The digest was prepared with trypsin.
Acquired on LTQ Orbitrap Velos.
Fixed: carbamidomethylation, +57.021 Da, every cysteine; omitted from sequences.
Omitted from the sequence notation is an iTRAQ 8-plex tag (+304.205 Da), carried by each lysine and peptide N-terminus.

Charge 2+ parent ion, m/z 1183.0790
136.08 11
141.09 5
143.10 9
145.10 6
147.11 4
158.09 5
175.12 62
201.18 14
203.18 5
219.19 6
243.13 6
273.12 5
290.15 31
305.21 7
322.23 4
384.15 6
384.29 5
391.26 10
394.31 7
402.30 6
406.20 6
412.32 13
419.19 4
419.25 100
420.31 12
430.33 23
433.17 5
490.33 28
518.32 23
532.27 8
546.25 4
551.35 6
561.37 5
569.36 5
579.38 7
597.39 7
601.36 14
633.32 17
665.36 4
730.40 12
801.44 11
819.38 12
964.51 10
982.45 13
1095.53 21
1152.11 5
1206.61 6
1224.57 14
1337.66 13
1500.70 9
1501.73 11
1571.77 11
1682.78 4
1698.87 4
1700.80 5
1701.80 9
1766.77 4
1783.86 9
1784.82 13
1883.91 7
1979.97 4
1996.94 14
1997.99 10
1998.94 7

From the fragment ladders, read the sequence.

The precursor m/z of 1183.0790 at charge 2+ translates to a neutral mass of 2364.143 Da.

Reading the y ions from the C-terminus, with water plus a proton (19.018) as the start:
y1 175.12: +156.10 = R
y2 290.15: +115.03 = D
y3 419.19: +129.04 = E
y4 532.27: +113.08 = L/I
y5 633.32: +101.05 = T
y ion 819.38: +186.06 = tentatively W, or A + D, or E + G, order unknown
y ion 982.45: +163.07 = Y
y ion 1095.53: +113.08 = L/I
y ion 1224.57: +129.04 = E
y ion 1337.66: +113.09 = L/I
y ion 1571.77: +234.11 = tentatively A + Y, or F + S, or H + P, order unknown
y ion 1700.80: +129.03 = E
Last y -> MH+ (whole peptide): 664.35 = an unread stretch

b fragments, read from the N-terminus, starting with one proton (1.007):
b1 419.25: +418.24 = N with the terminal +304.21
b2 518.32: +99.07 = V
b3 665.36: +147.04 = M(+15.99)

What the steps support is NVM(ox)E[gap 234.11]LELY[gap 186.06]TLEDR; they leave the rest open. Mass does not tell L from I, so L stands for either.

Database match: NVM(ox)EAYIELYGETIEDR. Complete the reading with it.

- AY: calculated 234.100, observed 234.11
- GE: calculated 186.064, observed 186.06
Total: 2364.146 Da calculated, 2364.143 Da from the precursor.

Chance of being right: 99%
What each peak is: 419.25 is b1 | 175.12 is y1 | 290.15 is y2 | 490.33 is a2 | 518.32 is b2 | 1095.53 is y9 | 633.32 is y5 | 601.36 is b3-CH4SO | 1224.57 is y10 | 982.45 is y8 | 1337.66 is y11 | 730.40 is b4-CH4SO | 819.38 is y7 | 1571.77 is y13 | 136.08 is Y immonium | 801.44 is b5-CH4SO | 964.51 is b6-CH4SO | 391.26 is a1 | 1701.80 is y14 isotope | 1500.70 is y12 | 532.27 is y4 | 406.20 is internal-YIE | 243.13 is internal-IE | 1700.80 is y14 | 273.12 is y2-NH3 | 158.09 is y1-NH3 | 1682.78 is y14-H2O | 665.36 is b3 | 419.19 is y3